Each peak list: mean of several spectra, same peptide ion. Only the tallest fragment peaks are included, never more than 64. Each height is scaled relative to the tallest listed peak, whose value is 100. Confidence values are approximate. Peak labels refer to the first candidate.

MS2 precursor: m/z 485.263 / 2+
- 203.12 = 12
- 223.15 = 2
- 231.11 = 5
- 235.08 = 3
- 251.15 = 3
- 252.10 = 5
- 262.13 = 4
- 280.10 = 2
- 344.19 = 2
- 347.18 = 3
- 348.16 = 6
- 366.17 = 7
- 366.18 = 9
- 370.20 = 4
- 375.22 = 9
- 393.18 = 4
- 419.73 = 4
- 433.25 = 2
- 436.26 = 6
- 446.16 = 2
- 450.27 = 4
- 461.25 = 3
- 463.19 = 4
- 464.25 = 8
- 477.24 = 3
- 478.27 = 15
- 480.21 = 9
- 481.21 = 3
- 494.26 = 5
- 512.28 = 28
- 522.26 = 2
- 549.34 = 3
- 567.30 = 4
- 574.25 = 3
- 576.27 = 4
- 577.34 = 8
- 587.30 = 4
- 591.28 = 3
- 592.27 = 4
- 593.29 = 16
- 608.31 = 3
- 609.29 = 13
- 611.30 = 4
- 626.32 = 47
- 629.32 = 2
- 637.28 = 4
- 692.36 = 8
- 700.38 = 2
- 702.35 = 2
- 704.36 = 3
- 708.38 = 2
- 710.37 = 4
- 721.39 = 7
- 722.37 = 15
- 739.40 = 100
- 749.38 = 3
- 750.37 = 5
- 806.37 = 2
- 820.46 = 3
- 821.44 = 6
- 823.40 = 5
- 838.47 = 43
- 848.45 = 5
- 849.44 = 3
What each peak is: 262.13 [y2], 375.22 [y3], 512.28 [y4], 626.32 [y5], 739.40 [y6], 370.20 [y6^2+], 838.47 [y7], 419.73 [y7^2+], 231.11 [b2], 344.19 [b3], 708.38 [b6], 823.40 [b7], 494.26 [y4-H2O], 608.31 [y5-H2O], 609.29 [y5-NH3], 721.39 [y6-H2O], 722.37 [y6-NH3], 820.46 [y7-H2O], 821.44 [y7-NH3], 806.37 [b7-NH3], 203.12 [a2], 223.15 [int HL-CO], 251.15 [int HL], 252.10 [int NH], 366.17 [int HLD], 464.25 [int VINH], 478.27 [int INHL], 480.21 [int NHLD], 481.21 [int NHLD 13C]
Leading candidate: MVINHLDK
Confidence in the match: 99%
PTMs: none; Calculated monoisotopic mass: 968.5113 Da; Matched intensity: 71%; Cleavages seen: 7 of 7; Stretches of unproven order: none

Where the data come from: Sample species: Zea mays. Ion dissociation was performed by CID.